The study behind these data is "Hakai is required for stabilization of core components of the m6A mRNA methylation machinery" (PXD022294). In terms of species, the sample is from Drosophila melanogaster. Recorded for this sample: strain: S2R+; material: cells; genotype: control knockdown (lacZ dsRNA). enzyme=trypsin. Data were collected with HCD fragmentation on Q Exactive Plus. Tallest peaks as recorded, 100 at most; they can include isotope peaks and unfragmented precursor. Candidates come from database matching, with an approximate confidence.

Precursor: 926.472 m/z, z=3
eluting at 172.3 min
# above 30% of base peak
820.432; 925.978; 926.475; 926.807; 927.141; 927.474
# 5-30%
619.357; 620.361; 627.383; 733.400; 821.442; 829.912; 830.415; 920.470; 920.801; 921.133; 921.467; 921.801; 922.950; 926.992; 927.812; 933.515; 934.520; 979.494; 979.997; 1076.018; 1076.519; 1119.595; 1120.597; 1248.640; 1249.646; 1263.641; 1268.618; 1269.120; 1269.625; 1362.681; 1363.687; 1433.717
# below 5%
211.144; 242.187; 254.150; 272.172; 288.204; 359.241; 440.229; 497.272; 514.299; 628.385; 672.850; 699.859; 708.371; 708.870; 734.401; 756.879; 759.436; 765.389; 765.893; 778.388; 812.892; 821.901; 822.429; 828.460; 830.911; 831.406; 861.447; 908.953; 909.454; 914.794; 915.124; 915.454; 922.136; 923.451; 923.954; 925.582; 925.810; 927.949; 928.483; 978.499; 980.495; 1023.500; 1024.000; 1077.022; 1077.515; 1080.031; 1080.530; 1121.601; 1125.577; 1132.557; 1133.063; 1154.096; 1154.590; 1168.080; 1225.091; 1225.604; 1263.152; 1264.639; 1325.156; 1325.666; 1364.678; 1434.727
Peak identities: 926.475: parent^3+ | 926.807: parent^3+ 13C | 927.474: parent^3+ 13C3 | 927.141: parent^3+ 13C2 | 820.432: y7 | 933.515: y8 | 1119.595: y9 | 619.357: y5 | 921.133: parent-NH3^3+ 13C | 920.801: parent-NH3^3+ | 1120.597: y9 13C | 1362.681: y11 | 627.383: b6 | 1268.618: y22^2+ | 821.442: y7 13C | 1269.120: y22^2+ 13C | 934.520: y8 13C | 733.400: y6 | 1248.640: y10 | 921.467: parent-NH3^3+ 13C2 | 829.912: b15^2+ | 1433.717: y12 | 1363.687: y11 13C | 979.494: b17^2+ | 1269.625: y22^2+ 13C2 | 830.415: b15^2+ 13C | 921.801: parent-NH3^3+ 13C3 | 620.361: y5 13C | 922.950: b16^2+ | 1076.018: y18^2+ | 1249.646: y10 13C | 979.997: b17^2+ 13C | 1076.519: y18^2+ 13C | 920.470: parent-H2O^3+ | 1023.500: y17-H2O^2+ | 1325.666: y23^2+ 13C | 923.451: b16^2+ 13C | 708.371: b13^2+ | 672.850: b12^2+ | 1080.530: b19^2+ 13C | 1080.031: b19^2+ | 242.187: b2 | 765.389: b14^2+ | 288.204: y2 | 1434.727: y12 13C | 1132.557: y19^2+ | 1325.156: y23^2+ | 514.299: b5 | 708.870: b13^2+ 13C | 359.241: y3 | 1133.063: y19^2+ 13C | 628.385: b6 13C | 1077.022: y18^2+ 13C2 | 497.272: b5-NH3 | 1077.515: y18^2+ 13C3 | 1121.601: y9 13C2 | 980.495: b17^2+ 13C2 | 830.911: b15^2+ 13C2 | 699.859: b13-NH3^2+ | 923.954: b16^2+ 13C2 | 734.401: y6 13C | 765.893: b14^2+ 13C | 1168.080: y20^2+ | 831.406: b15^2+ 13C3 | 1225.091: y21^2+ | 828.460: b8 | 756.879: b14-NH3^2+ | 1024.000: y17-H2O^2+ 13C
Candidate sequences: {"KLSNAISNKMEQANEWLSNPYALR": "99%"}
PTMs: none | Molecular formula: C121H193N35O38S | Theoretical neutral mass: 2776.3966 Da | Backbone bonds with an ion: 17 of 23 | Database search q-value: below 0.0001 | From protein: Vinculin (Vinc, O46037) | Residues: 267-290 | Protein's organism: Drosophila melanogaster | Observed mass: 2776.394 Da